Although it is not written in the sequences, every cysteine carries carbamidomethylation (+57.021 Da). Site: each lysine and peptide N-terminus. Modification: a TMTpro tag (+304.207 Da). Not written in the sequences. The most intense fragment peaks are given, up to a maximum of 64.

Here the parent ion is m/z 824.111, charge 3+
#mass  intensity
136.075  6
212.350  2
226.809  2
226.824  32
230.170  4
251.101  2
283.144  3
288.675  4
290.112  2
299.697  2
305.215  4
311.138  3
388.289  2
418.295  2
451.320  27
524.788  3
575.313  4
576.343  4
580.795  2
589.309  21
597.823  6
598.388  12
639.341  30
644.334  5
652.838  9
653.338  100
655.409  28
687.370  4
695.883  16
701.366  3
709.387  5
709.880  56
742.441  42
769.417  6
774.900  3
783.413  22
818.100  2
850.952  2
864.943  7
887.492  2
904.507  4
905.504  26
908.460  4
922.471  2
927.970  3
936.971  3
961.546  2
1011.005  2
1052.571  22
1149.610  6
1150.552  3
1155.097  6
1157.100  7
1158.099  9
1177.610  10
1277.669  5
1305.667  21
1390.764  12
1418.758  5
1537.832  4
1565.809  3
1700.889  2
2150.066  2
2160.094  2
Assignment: RDNLTGSEQIFYSGFK, very strong, 99%
Formula: C99[13C]14H174N24[15N]4O33
Measured neutral mass: 2469.311 Da
Stretches of unproven order: R1-D2, N3-T5
Fragment matches: 451.320 = y1; 598.388 = y2; 299.697 = y2++; 655.409 = y3; 742.441 = y4; 905.504 = y5; 1052.571 = y6; 576.343 = b2; 288.675 = b2++; 904.507 = b5; 961.546 = b6; 524.788 = b7++; 1177.610 = b8; 589.309 = b8++; 1305.667 = b9; 653.338 = b9++; 1418.758 = b10; 709.880 = b10++; 1565.809 = b11; 783.413 = b11++; 864.943 = b12++; 908.460 = b13++; 936.971 = b14++; 887.492 = b5-NH3; 580.795 = b8-NH3++; 644.334 = b9-H2O++; 701.366 = b10-NH3++; 774.900 = b11-NH3++; 927.970 = b14-H2O++; 1149.610 = a8; 1277.669 = a9; 1390.764 = a10; 1537.832 = a11; 818.100 = precursor-H2O+++; 251.101 = YS internal; 283.144 = FY-CO internal; 311.138 = FY internal; 136.075 = imm Y; 305.215 = whole tag

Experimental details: Cleaved with trypsin. Acquisition instrument: Orbitrap Fusion Lumos.